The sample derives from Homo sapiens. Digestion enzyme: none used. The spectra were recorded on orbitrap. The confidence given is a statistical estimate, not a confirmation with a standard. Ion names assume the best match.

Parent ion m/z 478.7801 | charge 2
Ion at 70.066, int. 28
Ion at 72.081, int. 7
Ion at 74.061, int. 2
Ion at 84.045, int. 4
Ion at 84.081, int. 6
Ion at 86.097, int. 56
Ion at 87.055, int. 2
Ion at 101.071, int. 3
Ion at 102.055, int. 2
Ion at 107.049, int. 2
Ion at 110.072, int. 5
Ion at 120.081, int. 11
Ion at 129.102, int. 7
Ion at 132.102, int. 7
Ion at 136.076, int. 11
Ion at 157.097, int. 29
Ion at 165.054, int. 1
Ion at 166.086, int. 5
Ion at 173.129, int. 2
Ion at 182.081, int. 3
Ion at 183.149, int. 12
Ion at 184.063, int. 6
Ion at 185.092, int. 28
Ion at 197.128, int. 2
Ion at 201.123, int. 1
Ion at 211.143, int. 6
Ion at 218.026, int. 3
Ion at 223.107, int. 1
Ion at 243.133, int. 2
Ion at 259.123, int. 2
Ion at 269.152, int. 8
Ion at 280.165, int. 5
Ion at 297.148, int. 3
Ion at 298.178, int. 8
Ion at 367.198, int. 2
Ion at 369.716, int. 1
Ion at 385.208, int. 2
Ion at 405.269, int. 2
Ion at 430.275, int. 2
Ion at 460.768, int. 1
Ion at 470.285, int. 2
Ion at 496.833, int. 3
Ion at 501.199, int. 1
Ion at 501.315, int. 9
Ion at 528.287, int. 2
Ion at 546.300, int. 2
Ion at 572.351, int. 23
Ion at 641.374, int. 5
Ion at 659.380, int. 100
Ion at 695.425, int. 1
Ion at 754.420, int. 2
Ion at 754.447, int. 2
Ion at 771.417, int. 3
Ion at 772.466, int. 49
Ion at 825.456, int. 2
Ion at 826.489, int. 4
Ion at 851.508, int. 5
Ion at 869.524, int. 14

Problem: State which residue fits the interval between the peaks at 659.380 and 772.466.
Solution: Gap 113.086: leucine or isoleucine (L/I), residue mass 113.084.

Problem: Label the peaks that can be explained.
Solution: 70.07 -> immonium P; 86.10 -> immonium L/I; 132.10 -> y1; 157.10 -> a2; 173.13 -> internal LS-CO; 183.15 -> internal PL-CO; 185.09 -> b2; 201.12 -> internal LS; 211.14 -> internal PL; 280.17 -> b3-H2O; 298.18 -> b3; 367.20 -> b4-H2O; 385.21 -> b4; 430.28 -> y4; 501.32 -> y5; 572.35 -> y6; 641.37 -> y7-H2O; 659.38 -> y7; 754.42 -> b8; 772.47 -> y8; 825.46 -> b9; 851.51 -> y9-H2O; 869.52 -> y9

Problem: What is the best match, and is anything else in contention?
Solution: SPLSAARAAL (high)

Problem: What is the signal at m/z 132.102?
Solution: The signal at m/z 132.102 is annotated y1: the last residue (L), charge 1+.

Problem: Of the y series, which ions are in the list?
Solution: y1, y4, y5, y6, y7, y8 and y9.

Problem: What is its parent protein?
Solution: Polyprenol dehydrogenase (DHRSX, Q8N5I4), residues 2 to 11.

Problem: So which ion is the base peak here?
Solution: At m/z 659.380: y7, corresponding to the last 7 residues (SAARAAL), charge 1+.